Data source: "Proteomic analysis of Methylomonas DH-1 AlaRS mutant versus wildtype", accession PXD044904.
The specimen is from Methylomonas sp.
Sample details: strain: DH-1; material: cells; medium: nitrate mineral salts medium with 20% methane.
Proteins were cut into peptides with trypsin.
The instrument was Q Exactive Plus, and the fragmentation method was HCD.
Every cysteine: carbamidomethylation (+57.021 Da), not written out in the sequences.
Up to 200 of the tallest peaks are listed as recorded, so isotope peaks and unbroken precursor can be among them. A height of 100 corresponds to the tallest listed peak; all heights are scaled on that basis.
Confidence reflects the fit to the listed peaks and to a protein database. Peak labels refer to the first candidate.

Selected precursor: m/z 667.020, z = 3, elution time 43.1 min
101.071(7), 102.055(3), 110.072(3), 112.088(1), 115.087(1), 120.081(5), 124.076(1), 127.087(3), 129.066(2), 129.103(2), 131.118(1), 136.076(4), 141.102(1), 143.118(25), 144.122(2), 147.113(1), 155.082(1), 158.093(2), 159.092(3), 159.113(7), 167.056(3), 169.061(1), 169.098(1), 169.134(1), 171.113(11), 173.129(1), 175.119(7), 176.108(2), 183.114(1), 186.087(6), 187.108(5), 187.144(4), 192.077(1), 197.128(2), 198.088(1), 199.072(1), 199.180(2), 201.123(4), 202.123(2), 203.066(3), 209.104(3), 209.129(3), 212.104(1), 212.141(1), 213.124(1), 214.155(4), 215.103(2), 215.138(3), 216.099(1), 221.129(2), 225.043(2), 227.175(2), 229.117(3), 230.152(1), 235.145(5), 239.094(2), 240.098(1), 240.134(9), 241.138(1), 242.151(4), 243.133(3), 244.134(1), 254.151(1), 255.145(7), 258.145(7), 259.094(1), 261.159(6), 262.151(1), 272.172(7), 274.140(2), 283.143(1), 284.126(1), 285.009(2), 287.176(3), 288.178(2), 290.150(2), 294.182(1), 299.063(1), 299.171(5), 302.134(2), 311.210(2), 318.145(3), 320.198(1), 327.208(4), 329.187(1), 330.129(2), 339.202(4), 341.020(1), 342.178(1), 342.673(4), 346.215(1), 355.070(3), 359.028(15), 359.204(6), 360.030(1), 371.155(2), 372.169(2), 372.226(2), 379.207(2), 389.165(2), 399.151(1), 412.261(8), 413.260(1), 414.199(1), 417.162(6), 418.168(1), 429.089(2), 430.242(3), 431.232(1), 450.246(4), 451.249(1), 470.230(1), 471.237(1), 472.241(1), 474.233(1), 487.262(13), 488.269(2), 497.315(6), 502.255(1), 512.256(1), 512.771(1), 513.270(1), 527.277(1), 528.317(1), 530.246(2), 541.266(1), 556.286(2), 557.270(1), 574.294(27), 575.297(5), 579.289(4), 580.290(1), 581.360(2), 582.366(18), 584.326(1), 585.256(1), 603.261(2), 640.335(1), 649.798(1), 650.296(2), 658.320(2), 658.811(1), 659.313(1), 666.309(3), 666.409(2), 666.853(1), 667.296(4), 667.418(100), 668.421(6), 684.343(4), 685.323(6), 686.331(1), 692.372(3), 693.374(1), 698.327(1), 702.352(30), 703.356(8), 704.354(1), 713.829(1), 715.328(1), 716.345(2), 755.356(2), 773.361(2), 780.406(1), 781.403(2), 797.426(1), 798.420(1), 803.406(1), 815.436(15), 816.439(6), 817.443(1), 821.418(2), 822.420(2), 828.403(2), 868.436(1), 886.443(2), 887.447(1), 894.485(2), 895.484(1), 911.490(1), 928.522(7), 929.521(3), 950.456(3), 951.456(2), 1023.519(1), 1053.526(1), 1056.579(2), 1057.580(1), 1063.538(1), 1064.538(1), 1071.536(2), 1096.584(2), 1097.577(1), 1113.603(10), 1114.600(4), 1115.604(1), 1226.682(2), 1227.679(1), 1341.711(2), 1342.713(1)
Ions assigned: 702.352 [y7]; 574.294 [y6]; 143.118 [a2]; 815.436 [y8]; 487.262 [y5]; 171.113 [b2]; 1113.603 [y11]; 240.134 [b3-18]; 703.356 [y7 iso1]; 258.145 [b3]; 175.119 [y1]; 928.522 [y9]; 159.113 [internal SV-28]; 272.172 [y2]; 101.071 [Q immonium]; 255.145 [y2-17]; 685.323 [y7-17]; 417.162 [internal SDVD]; 359.204 [y3]; 816.439 [y8 iso1]; 186.087 [internal GQ]; 299.171 [internal IGQ]; 575.297 [y6 iso1]; 187.108 [internal SV]; 242.151 [internal QL]; 1114.600 [y11 iso1]; 201.123 [internal IS]; 342.673 [y7-18^2+]; 214.155 [internal QL-28]; 684.343 [y7-18]; 339.202 [b4-18]; 430.242 [y4]; 929.521 [y9 iso1]; 229.117 [internal DI]; 203.066 [internal SD]; 488.269 [y5 iso1]; 302.134 [internal VSD]; 215.103 [internal DV]; 330.129 [internal DVD]; 773.361 [b8]; 199.180 [internal LL-28]; 1096.584 [y11-17]; 755.356 [b8-18]; 227.175 [internal LL]; 1341.711 [y13]; 129.066 [internal GA]; 389.165 [internal SVSD]; 158.093 [y1-17]; 1056.579 [y10]; 274.140 [internal SVS]; 556.286 [y6-18]; 886.443 [b9]; 1071.536 [b11]; 1226.682 [y12]; 144.122 [a2 iso1]; 414.199 [internal DIGQ]; 418.168 [internal SDVD iso1]; 342.178 [y3-17]; 112.088 [R-17 immonium]; 797.426 [y8-18]; 169.098 [internal SV-18]; 686.331 [y7-17 iso1]; 198.088 [internal QS-18]; 1342.713 [y13 iso1]; 640.335 [b7-18]; 868.436 [b9-18]; 1053.526 [b11-18]; 183.114 [internal IS-18]; 173.129 [internal IS-28]; 911.490 [y9-17]; 1115.604 [y11 iso2]; 704.354 [y7 iso2]; 541.266 [b6-18]; 241.138 [b3-18 iso1]; 216.099 [internal QS]; 887.447 [b9 iso1]; 284.126 [internal VSD-18]; 557.270 [y6-17]; 230.152 [a3]; 1227.679 [y12 iso1]; 1057.580 [y10 iso1]; 817.443 [y8 iso2]
First choice: GISVSDVDIGQLLQSGASPR (prob. 0.99)
Modified residues: none
Formula: C84H143N25O31
Monoisotopic mass: 1998.0382 Da
Explained intensity: 49%
Cleavages seen: 15 of 19
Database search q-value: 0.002
Specificity: one end was not made by the enzyme